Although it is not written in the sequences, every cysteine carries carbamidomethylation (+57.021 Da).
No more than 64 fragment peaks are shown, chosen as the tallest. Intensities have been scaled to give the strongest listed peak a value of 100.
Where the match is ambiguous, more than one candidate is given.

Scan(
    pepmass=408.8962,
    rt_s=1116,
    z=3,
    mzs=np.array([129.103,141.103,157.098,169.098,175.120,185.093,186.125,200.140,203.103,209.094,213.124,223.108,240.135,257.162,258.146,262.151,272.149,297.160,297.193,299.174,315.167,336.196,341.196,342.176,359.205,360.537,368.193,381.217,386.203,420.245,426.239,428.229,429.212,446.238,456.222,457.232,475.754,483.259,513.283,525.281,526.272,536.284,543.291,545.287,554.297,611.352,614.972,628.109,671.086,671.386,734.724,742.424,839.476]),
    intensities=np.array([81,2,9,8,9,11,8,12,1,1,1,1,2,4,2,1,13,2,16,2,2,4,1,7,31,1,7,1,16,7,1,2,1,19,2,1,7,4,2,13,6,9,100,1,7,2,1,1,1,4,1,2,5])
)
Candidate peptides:
#1 AGKEPAKPSPSR - 99%
PTMs: none; Chemical formula: C52H89N17O17; Species: Homo sapiens; Observed mass: 1223.667 Da; Residues the ladder does not order: A1-K3
Peak identities:
141.10 internal PA-CO
169.10 internal PA
175.12 y1
185.09 b4-NH3(2+)
186.13 internal GK
200.14 internal AK
240.14 b3-NH3
257.16 b3
258.15 internal KE
262.15 y2
272.15 y5(2+)
297.19 internal PAK
315.17 internal GKE
336.20 y6(2+)
341.20 y3-H2O
342.18 y3-NH3
359.21 y3
368.19 b4-H2O
381.22 b8-H2O(2+)
386.20 b4
420.25 y8(2+)
426.24 internal KEPA
428.23 y4-H2O
429.21 y4-NH3
446.24 y4
475.75 y9-H2O(2+)
483.26 b5
525.28 y5-H2O
536.28 b6-H2O
543.29 y5
554.30 b6
671.39 y6
742.42 y7
839.48 y8

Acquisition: The biological source of the sample is Homo sapiens. The digesting enzyme was trypsin. Method used for fragmentation: HCD.